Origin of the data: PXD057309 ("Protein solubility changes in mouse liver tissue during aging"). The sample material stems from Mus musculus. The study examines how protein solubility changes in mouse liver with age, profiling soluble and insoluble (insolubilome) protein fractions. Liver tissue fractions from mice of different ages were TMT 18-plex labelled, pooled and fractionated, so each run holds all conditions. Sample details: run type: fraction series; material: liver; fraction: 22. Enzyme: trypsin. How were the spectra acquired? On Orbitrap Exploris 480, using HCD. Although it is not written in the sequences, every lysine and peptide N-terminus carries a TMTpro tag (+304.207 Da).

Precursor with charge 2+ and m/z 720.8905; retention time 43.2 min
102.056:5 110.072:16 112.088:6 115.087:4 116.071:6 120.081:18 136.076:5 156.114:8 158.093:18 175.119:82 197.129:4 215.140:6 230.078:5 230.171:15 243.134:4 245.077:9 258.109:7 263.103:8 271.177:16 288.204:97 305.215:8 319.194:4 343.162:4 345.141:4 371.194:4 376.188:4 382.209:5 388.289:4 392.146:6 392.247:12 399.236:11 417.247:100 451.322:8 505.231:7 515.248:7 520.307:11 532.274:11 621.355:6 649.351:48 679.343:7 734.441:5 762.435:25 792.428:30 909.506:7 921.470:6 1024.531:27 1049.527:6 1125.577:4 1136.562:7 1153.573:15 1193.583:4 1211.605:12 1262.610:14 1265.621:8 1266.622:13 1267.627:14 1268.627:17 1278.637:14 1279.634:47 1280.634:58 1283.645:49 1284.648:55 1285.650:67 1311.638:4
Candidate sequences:
#1 SQELFDEIR 0.99
Elemental formula: C57[13C]7H102N14[15N]2O21; Calculated monoisotopic mass: 1439.7581 Da; Cleavages seen: 8 of 8; Protein match: Glucocorticoid receptor (Nr3c1, P06537); Residues the ladder does not order: none
Fragment ions: immonium E at 102.056, immonium R-NH3 at 112.088, immonium F at 120.081, y1-NH3 at 158.093, y1 at 175.119, EL-CO internal at 215.140, EL internal at 243.134, DE internal at 245.077, QE internal at 258.109, FD internal at 263.103, y2-NH3 at 271.177, y2 at 288.204, cleaved tag at 305.215, QEL internal at 371.194, LFD internal at 376.188, FDE internal at 392.146, b1 at 392.247, y3-H2O at 399.236, y3 at 417.247, ELFD internal at 505.231, y4-NH3 at 515.248, b2 at 520.307, y4 at 532.274, a3 at 621.355, b3 at 649.351, y5 at 679.343, a4 at 734.441, b4 at 762.435, y6 at 792.428, b5 at 909.506, y7 at 921.470, b6 at 1024.531, y8 at 1049.527, a7 at 1125.577, b7 at 1153.573